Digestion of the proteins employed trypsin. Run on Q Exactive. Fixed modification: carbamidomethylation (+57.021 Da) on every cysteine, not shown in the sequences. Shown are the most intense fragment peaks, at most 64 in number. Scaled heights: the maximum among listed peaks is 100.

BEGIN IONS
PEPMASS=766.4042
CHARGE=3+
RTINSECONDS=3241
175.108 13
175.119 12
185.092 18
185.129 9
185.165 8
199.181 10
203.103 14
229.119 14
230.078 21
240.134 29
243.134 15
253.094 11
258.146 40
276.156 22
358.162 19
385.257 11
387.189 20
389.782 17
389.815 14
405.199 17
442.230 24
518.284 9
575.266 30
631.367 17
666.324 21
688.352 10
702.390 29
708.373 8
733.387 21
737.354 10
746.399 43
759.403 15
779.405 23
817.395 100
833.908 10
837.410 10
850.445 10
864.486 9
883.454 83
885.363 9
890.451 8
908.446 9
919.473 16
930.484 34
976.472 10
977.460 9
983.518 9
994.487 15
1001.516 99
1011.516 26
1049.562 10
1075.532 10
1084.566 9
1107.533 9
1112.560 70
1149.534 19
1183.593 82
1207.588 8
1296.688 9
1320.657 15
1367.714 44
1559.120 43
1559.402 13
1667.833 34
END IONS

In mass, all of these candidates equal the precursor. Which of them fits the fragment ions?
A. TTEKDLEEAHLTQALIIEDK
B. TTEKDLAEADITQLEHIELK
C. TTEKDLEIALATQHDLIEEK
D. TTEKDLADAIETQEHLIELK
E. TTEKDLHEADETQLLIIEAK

C = TTEKDLEIALATQHDLIEEK. b and y ions matched: 6 for A, 6 for B, 22 for C, 6 for D and 5 for E.

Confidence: 99%
Fragment assignments: y2 at 276.156 | y3 at 405.199 | y4 at 518.284 | y5 at 631.367 | y6 at 746.399 | y7 at 883.454 | y7++ at 442.230 | y8 at 1011.516 | y9 at 1112.560 | y10 at 1183.593 | y11 at 1296.688 | y12 at 1367.714 | y16++ at 919.473 | y17++ at 983.518 | b2 at 203.103 | b5 at 575.266 | b6 at 688.352 | b7 at 817.395 | b8 at 930.484 | b9 at 1001.516 | b15++ at 833.908 | b16++ at 890.451 | y2-H2O at 258.146 | y3-H2O at 387.189 | y8-NH3 at 994.487 | b2-H2O at 185.092 | a2 at 175.108 | int. IA at 185.129 | int. DL at 229.119 | int. LE at 243.134 | int. HD at 253.094 | int. DLE at 358.162